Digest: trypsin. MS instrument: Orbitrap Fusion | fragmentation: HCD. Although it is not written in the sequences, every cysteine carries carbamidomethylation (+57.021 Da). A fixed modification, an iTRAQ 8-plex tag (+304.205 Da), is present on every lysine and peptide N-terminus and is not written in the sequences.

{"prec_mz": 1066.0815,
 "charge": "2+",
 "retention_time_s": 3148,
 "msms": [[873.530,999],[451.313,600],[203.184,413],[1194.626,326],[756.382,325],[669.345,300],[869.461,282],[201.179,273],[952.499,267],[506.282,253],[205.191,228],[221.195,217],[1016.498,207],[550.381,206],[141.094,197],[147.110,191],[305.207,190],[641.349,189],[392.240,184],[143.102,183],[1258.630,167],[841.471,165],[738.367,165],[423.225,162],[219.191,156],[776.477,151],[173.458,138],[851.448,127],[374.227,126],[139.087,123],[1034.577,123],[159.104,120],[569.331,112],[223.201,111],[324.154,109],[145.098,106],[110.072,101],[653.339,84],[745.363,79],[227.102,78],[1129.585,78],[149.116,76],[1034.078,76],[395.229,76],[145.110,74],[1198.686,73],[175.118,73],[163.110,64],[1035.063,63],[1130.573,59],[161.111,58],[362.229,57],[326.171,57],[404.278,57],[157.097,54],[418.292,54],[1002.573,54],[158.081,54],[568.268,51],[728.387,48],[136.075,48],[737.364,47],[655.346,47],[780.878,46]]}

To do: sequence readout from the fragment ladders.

The precursor sits at m/z 1066.0815 with charge 2+, so the neutral mass is 2130.148 Da.

In the y series, reading runs from the C-terminus and begins at water plus a proton (19.018):
y1 451.313: +432.295 = K(+304.21)
y2 550.381: +99.068 = V
y4 776.477: +226.096 = a gap that fits E + P (order open)
y5 873.530: +97.053 = P
y6 1002.573: +129.043 = E
Delta mass, final y ion to intact peptide (MH+): 1128.58 = an unassigned stretch

b ladder, starting at 1.007 for a proton, read from the N-terminus:
b1 392.240: +391.233 = S with the terminal +304.21
b2 506.282: +114.042 = N
b3 669.345: +163.063 = Y
b4 756.382: +87.037 = S
b5 869.461: +113.079 = L/I
b6 1016.498: +147.037 = M(+15.99)
b7 1129.585: +113.087 = L/I
b8 1258.630: +129.045 = E

Sequence with mass gaps: SNYSLM[Oxidation]LEP[gap 226.096]VK. L is written for L/I.

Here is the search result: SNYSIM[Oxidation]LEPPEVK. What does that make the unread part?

- PE: calculated 226.095, observed 226.096
The whole peptide comes to 2130.149 Da, against 2130.148 measured.

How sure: 99%
Ion assignments:
136.075,Imm-Y
227.102,int(EP)
324.154,int(EPP)
326.171,int(PEV)
392.240,b1
451.313,y1
506.282,b2
550.381,y2
641.349,a3
669.345,b3
728.387,a4
738.367,b4-H2O
756.382,b4
776.477,y4
841.471,a5
851.448,b5-H2O
869.461,b5
873.530,y5
952.499,b6-CH4SO
1002.573,y6
1016.498,b6
1034.078,prec-CH4SO(2+)
1034.577,prec-CH4SO(2+) isotope
1129.585,b7
1194.626,b8-CH4SO
1198.686,y8-CH4SO
1258.630,b8